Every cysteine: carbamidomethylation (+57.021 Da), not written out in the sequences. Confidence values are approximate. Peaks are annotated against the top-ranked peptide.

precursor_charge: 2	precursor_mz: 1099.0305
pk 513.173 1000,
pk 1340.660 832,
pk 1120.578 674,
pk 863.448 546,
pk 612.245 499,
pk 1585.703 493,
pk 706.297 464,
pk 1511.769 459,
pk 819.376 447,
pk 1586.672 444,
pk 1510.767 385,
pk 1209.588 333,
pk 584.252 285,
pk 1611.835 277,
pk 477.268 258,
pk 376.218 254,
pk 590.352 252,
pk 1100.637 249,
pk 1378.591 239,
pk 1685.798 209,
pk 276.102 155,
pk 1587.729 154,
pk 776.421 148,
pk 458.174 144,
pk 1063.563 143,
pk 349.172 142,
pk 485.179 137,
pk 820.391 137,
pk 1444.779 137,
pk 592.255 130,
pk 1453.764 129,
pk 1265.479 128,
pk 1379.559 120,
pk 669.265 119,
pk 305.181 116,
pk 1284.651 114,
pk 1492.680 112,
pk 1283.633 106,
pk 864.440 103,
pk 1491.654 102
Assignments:
305.181: y3 +GTK
376.218: y4 +A
477.268: y5 +T
590.352: y6 +I
776.421: y8 +GE
863.448: y9 +S
1063.563: y11 +SL
1120.578: y12 +G
1283.633: y13 +Y
1340.660: y14 +G
1453.764: y15 +L
1510.767: y16 +G
1611.835: y17 +T
458.174: b3 +FYM(+15.99)
669.265: b5-H2O
1511.769: y16 M+1
Candidate: FYM(+15.99)QTGLGYGSLSGEITAGTK
Estimated confidence: 0.99
Mods: oxidation on M3; Monoisotopic mass: 2196.0409 Da; Error: +2.5 ppm; Explained intensity: 43%; Backbone bonds with an ion: 14 of 20; Protein match: Outer membrane protein beta-barrel domain-containing protein (B9G79_03465, A0A1Z3ND37); Taxon: Bdellovibrio bacteriovorus; Residues whose order the peaks leave open: F1-M3, S11-L12, G14-E15, G19-K21
Looks chimeric with: DM(+15.99)EHVGGFDNFILNQDDSK [z=2] - y3 349.172, y5 592.255, y6 706.297, b13 1491.654

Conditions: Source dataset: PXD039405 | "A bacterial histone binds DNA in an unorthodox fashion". Whole cell extracts or sucrose-gradient fractions digested with LysC/trypsin (iST PreOmics kit); nano-LC C18 with DMSO/formic acid gradients; data-dependent positive mode on Q Exactive (HCD) or LTQ Orbitrap Velos (CID); MaxQuant label-free quantification. Sample conditions: organism: Bdellovibrio bacteriovorus; material: cells; extract: whole cell extract; method: Q Exactive, HCD, 120 min gradient. The proteins had been digested by trypsin. Fragmentation technique: HCD.